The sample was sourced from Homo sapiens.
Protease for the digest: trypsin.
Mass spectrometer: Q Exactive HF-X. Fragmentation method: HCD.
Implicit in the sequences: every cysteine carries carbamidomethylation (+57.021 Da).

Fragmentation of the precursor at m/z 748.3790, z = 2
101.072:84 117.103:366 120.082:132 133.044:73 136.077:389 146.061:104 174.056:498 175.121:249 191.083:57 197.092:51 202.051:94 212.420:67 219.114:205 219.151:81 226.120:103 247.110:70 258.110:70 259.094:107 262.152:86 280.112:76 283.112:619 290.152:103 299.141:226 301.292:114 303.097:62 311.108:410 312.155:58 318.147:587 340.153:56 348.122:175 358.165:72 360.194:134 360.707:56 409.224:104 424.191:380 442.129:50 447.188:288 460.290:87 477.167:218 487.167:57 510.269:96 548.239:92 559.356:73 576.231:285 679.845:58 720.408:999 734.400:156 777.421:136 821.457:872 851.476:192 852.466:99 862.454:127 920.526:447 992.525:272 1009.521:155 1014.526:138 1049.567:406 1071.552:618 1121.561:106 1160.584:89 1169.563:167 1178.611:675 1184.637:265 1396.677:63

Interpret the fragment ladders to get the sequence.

At charge 2+, a precursor m/z of 748.3790 gives a neutral mass of 1494.743 Da.

Reading the y ions from the C-terminus, with water plus a proton (19.018) as the start:
y1 175.121: +156.103 = R
y2 262.152: +87.031 = S
y3 409.224: +147.072 = F
y4 510.269: +101.045 = T
y6 720.408: +210.139 = a gap consistent with L/I + P
y7 821.457: +101.049 = T
y8 920.526: +99.069 = V
y9 1049.567: +129.041 = E
y10 1178.611: +129.044 = E
y? 1396.677: +218.066 = a gap consistent with A + M(+15.99), or M + S
Step from the last y ion to MH+: 99.07 = V

The b ions, taken from the N-terminus, build up from a proton (1.007):
b2 318.147: +317.140 = a gap consistent with M + W
b3 447.188: +129.041 = E
b4 576.231: +129.043 = E

From these steps alone: V{218.066}EEVT{210.139}TFSR.

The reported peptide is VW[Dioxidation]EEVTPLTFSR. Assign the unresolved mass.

218.066 Da is W[Dioxidation], whose residues add up to 218.069.
210.139 Da is PL, whose residues add up to 210.137.
The whole peptide comes to 1494.735 Da, against 1494.743 measured.

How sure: fairly high
Ion assignments: 175.121 [y1]; 262.152 [y2]; 409.224 [y3]; 510.269 [y4]; 720.408 [y6]; 360.707 [y6²⁺]; 821.457 [y7]; 920.526 [y8]; 1049.567 [y9]; 1178.611 [y10]; 1396.677 [y11]; 318.147 [b2]; 447.188 [b3]; 576.231 [b4]; 290.152 [a2]; 548.239 [a4]; 259.094 [int(EE)]; 340.153 [int(EEV-H2O)]; 348.122 [int(W[Dioxidation]E)]; 358.165 [int(EEV)]; 477.167 [int(W[Dioxidation]EE)]; 120.082 [imm(F)]